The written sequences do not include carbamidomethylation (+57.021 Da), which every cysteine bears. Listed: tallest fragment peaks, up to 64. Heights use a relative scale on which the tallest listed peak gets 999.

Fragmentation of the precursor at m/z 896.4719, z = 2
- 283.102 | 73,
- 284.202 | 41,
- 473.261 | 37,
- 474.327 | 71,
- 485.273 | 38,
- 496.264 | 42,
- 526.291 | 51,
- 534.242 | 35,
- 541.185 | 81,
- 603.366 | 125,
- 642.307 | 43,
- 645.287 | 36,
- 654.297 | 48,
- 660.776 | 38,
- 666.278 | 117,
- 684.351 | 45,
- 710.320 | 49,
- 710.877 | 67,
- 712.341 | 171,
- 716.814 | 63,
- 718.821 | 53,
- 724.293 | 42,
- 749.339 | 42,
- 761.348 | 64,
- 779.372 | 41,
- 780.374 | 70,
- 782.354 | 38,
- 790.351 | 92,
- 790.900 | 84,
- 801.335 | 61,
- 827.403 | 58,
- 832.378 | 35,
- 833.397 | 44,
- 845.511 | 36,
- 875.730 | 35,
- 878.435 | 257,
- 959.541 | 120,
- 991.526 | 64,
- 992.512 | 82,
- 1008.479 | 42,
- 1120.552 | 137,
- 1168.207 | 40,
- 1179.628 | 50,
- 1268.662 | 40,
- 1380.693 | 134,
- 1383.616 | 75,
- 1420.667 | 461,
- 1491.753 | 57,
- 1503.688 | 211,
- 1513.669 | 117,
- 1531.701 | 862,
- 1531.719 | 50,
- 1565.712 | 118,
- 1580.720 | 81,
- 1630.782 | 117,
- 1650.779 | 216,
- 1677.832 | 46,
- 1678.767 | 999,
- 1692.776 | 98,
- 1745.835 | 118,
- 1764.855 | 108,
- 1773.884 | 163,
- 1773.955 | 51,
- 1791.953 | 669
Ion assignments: {"b3": 284.20, "y4": 474.33, "b5": 526.29, "y5": 603.37, "y8": 959.54, "y10": 1179.63, "y12": 1380.69, "y13-NH3": 1491.75, "parent": 1791.95}
Match: VLAQNSGYDLQETLIK [high, 90%]
Modified residues: none | Formula: C79H130N20O27 | Error: -6.8 ppm | Bonds covered: 7 of 15 | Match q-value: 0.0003 | Protein: T-complex protein 1 subunit zeta-2 (Cct6b, Q61390) | Protein positions: 450-465 | Taxon: Mus musculus

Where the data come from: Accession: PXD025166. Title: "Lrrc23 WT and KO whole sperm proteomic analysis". Biological source: Mus musculus. Recorded for this sample: material: sperm; genotype: Lrrc23 knockout; extract: urea lysate, trypsin digest. Protease: trypsin. The mass spectrometer was timsTOF Pro.